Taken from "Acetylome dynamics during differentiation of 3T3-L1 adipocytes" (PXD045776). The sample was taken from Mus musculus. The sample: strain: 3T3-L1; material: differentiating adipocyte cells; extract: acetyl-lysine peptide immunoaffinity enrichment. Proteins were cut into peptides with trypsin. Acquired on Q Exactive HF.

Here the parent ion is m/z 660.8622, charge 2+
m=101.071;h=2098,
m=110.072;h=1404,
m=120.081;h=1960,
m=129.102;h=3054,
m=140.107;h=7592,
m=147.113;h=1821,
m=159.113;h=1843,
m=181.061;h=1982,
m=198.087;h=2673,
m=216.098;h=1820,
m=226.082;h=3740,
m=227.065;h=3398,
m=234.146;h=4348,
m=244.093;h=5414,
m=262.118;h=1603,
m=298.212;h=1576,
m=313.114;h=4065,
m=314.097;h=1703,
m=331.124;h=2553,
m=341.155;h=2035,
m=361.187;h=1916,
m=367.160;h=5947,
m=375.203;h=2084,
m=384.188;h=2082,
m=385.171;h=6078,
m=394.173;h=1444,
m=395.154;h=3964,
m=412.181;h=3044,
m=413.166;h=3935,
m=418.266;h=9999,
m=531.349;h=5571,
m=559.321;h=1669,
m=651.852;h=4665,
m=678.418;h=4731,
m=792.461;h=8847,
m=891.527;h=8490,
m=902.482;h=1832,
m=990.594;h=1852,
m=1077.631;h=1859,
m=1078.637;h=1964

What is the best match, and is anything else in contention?
QDSVVNFLK(+56.03)SK 90%

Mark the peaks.
418.266 y_3+
792.461 y_6+
891.527 y_7+
531.349 y_4+
244.093 b_2+
678.418 y_5+
651.852 parent-H2O++
234.146 y_2+
313.114 b_3-H2O+
413.166 b_4-NH3+
226.082 b_2-H2O+
227.065 b_2-NH3+
129.102 y_1-H2O+
412.181 b_4-H2O+
331.124 b_3+
101.071 a_1+
375.203 internal NFL
1078.637 y_9+ isotope
120.081 Imm-F
361.187 internal VNF
1077.631 y_9+
990.594 y_8+
147.113 y_1+
216.098 a_2+
314.097 b_3-NH3+
559.321 internal NFLK(+56.03)
262.118 internal NF
298.212 internal LK(+56.03)

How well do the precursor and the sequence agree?
Referenced to the computed m/z of 660.8615, the error is +1.0 ppm.

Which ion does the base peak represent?
m/z 418.266 represents y_3+, namely the last 3 residues (KSK), charge 1+.